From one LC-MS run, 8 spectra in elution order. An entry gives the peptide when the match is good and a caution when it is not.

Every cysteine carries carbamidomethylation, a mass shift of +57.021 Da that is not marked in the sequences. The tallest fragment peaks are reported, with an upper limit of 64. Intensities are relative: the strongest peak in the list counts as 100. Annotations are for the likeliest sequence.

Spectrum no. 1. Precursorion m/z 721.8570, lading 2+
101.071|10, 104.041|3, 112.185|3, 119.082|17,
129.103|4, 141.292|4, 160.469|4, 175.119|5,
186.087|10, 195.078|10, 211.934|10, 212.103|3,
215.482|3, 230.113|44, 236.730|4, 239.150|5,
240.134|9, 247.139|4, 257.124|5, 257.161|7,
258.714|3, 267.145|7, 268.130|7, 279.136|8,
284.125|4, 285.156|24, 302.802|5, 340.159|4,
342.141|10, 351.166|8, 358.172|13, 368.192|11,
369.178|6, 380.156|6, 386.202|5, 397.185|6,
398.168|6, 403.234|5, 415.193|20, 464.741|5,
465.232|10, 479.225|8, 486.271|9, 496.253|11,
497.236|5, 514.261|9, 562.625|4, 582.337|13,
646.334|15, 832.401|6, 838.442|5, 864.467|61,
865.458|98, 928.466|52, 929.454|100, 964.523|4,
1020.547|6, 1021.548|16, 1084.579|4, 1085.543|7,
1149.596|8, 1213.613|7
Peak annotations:
175.119 → y1
646.334 → y5
832.401 → y7
929.454 → y8
465.232 → y8 2+
1085.543 → y10
1213.613 → y11
230.113 → b2
358.172 → b3
415.193 → b4
514.261 → b5
582.337 → y5-CH4SO
865.458 → y8-CH4SO
964.523 → y9-CH4SO
1021.548 → y10-CH4SO
1149.596 → y11-CH4SO
212.103 → b2-H2O
340.159 → b3-H2O
397.185 → b4-H2O
398.168 → b4-NH3
496.253 → b5-H2O
497.236 → b5-NH3
486.271 → a5
284.125 → internal-PGQ(deam)
285.156 → internal-QGV
101.071 → imm Q
Best match: TQQGVPGQ(deam)PM(ox)NLR [90%]

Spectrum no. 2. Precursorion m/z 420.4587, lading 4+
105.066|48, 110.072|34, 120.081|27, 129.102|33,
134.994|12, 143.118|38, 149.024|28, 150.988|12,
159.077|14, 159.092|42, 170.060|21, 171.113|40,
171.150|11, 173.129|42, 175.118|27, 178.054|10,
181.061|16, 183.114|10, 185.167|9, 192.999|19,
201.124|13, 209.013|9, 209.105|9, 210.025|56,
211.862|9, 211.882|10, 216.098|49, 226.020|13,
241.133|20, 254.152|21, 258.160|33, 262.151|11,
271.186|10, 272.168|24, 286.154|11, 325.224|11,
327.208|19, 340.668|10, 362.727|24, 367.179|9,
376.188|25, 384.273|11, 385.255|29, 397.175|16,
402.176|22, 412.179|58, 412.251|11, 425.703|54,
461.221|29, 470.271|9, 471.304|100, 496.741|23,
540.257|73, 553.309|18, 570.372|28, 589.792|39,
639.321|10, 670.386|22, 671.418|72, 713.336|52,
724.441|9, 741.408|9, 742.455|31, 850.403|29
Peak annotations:
175.118 → y1
262.151 → y2
553.309 → y4
713.336 → y5
850.403 → y6
425.703 → y6 2+
461.221 → y7 2+
496.741 → y8 2+
540.257 → y9 2+
589.792 → y10 2+
639.321 → y11 2+
216.098 → b2
402.176 → b3
110.072 → imm H
159.092 → imm W
Best match: SQWVVSAAHCYKSR [99%]

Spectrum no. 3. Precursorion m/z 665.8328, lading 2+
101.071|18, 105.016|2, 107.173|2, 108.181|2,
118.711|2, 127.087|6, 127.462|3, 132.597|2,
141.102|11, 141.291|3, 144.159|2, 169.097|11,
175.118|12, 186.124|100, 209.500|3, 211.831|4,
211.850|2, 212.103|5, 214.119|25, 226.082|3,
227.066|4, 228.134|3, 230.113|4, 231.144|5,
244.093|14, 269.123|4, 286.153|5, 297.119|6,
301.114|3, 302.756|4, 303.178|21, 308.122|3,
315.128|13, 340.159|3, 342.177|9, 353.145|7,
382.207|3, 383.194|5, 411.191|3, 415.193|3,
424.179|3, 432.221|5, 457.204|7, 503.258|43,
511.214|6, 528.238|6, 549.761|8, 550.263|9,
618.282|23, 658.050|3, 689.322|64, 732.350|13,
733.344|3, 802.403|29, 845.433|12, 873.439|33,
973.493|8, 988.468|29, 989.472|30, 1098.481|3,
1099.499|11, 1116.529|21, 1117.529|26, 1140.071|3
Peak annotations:
175.118 → y1
303.178 → y2
432.221 → y3
503.258 → y4
618.282 → y5
689.322 → y6
802.403 → y7
873.439 → y8
228.134 → b2
286.153 → y2-NH3
415.193 → y3-NH3
101.071 → imm Q
Best match: NLETAIADAEQR [99%]

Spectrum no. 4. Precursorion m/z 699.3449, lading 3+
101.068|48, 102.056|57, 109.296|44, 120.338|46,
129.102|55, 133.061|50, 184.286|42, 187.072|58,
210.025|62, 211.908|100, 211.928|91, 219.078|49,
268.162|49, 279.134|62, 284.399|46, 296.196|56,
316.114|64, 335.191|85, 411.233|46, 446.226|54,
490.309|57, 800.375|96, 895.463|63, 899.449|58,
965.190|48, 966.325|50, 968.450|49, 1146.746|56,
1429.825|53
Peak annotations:
335.191 → y3
895.463 → y8
187.072 → b2
316.114 → b3
800.375 → b7
899.449 → b8
129.102 → y1-H2O
446.226 → y4-NH3
968.450 → b9-H2O
102.056 → imm E
Best match: (fo)-SAELNKEVSTNTAM(ox)IQTSK [35%]

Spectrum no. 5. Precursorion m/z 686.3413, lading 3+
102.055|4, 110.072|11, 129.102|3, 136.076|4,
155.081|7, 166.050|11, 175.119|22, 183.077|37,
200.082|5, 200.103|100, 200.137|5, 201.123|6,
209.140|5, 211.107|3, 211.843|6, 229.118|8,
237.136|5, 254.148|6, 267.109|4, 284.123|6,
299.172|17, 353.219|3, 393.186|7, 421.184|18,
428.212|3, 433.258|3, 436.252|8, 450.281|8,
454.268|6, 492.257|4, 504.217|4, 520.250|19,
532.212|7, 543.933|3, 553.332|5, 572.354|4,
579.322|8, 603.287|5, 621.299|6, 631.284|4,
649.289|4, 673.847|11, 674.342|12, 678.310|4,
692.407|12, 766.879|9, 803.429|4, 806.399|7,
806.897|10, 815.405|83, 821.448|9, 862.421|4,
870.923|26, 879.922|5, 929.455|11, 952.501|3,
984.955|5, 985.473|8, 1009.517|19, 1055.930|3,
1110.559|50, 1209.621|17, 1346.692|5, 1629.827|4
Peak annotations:
175.119 → y1
450.281 → y3
579.322 → y4
692.407 → y5
821.448 → y6
952.501 → y7
1009.517 → y8
1110.559 → y9
1209.621 → y10
1346.692 → y11
673.847 → y11 2+
766.879 → y13 2+
1629.827 → y14
815.405 → y14 2+
879.922 → y15 2+
929.455 → y16 2+
200.103 → b2
299.172 → b3
428.212 → b4
433.258 → y3-NH3
803.429 → y6-H2O
806.399 → y14-H2O 2+
806.897 → y14-NH3 2+
870.923 → y15-H2O 2+
183.077 → b2-NH3
155.081 → internal-PG
201.123 → internal-VT
209.140 → internal-HV-CO
211.107 → internal-VE-H2O
229.118 → internal-VE
237.136 → internal-HV
267.109 → internal-EH
284.123 → internal-EPG
421.184 → internal-PGEH
520.250 → internal-PGEHV
621.299 → internal-PGEHVT
102.055 → imm E
110.072 → imm H
674.342 → y11 2+ iso1
Best match: AQVEPGEHVTGMELEFKR [99%]

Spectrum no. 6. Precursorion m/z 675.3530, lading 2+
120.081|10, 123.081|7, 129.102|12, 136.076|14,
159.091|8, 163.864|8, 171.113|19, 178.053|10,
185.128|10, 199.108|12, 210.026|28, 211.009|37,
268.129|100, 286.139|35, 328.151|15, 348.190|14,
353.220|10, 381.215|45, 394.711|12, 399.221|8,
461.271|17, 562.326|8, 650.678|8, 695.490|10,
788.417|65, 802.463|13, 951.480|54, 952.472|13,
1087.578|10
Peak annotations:
348.190 → y3
461.271 → y4
562.326 → y5
788.417 → y7
394.711 → y7 2+
951.480 → y8
199.108 → b2
286.139 → b3
399.221 → b4
129.102 → y1-H2O
268.129 → b3-H2O
381.215 → b4-H2O
171.113 → a2
328.151 → internal-PET
136.076 → imm Y
Best match: (fo)-GISIYPETLSNK [85%]

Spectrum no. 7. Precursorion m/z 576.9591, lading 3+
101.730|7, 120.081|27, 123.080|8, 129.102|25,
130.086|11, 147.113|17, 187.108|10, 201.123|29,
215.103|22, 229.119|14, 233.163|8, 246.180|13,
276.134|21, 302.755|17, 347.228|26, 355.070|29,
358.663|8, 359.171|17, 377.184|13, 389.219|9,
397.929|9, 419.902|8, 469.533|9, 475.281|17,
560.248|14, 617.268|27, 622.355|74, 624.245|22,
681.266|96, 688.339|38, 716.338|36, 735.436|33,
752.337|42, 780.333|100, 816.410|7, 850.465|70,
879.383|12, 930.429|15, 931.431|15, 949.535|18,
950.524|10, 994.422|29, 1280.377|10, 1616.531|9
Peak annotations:
147.113 → y1
246.180 → y2
347.228 → y3
475.281 → y4
622.355 → y5
735.436 → y6
850.465 → y7
949.535 → y8
624.245 → b4
681.266 → b5
780.333 → b6
994.422 → b8
129.102 → y1-H2O
130.086 → y1-NH3
560.248 → b4-CH4SO
617.268 → b5-CH4SO
716.338 → b6-CH4SO
930.429 → b8-CH4SO
752.337 → a6
187.108 → internal-VD-CO
201.123 → internal-TV
215.103 → internal-VD
229.119 → internal-DI
276.134 → internal-FQ
359.171 → internal-FQT-H2O
377.184 → internal-FQT
389.219 → internal-IFQ
120.081 → imm F
931.431 → b8-CH4SO iso1
Best match: (fo)-M(ox)RYEGVVDIFQTVK [85%]

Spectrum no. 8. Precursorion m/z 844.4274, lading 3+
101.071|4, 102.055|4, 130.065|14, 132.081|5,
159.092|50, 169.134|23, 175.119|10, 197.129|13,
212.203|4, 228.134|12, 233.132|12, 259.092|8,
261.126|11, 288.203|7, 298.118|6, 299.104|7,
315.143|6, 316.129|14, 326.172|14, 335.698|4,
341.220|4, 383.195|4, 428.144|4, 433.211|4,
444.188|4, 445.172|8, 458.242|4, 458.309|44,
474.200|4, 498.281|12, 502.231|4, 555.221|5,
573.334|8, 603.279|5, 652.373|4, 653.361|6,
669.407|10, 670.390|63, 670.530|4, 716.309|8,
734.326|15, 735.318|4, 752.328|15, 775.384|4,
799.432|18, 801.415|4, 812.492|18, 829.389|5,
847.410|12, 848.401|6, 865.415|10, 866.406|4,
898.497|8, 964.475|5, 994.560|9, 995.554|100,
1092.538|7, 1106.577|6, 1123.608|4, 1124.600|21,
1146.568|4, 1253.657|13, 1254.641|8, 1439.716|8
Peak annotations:
175.119 → y1
288.203 → y2
458.309 → y4
573.334 → y5
670.390 → y6
335.698 → y6 2+
799.432 → y7
898.497 → y8
995.554 → y9
498.281 → y9 2+
1124.600 → y10
1439.716 → y12
261.126 → b2
752.328 → b7
865.415 → b8
964.475 → b9
1092.538 → b10
653.361 → y6-NH3
1106.577 → y10-H2O
775.384 → y13-H2O 2+
197.129 → b2-CH4SO
502.231 → b5-H2O
603.279 → b6-H2O
734.326 → b7-H2O
801.415 → b8-CH4SO
847.410 → b8-H2O
233.132 → a2
228.134 → internal-VQ
259.092 → internal-EE
298.118 → internal-WE-H2O
315.143 → internal-QW
316.129 → internal-WE
326.172 → internal-EPV
341.220 → internal-IVQ
383.195 → internal-PN(deam)GL
444.188 → internal-QWE
445.172 → internal-WEE
101.071 → imm Q
102.055 → imm E
159.092 → imm W
Best match: M(ox)LSATTMIVQWEEPVEPN(deam)GLIR [90%]

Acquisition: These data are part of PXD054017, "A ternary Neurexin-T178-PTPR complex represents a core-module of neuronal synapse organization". Organisms in this study: Mus musculus and Rattus norvegicus. Sample details: genotype: T178B knockdown (shRNA); treatment: affinity purification with anti-PTPRS; method: Q Exactive HF-X, HCD top25. Cleavage enzyme: trypsin.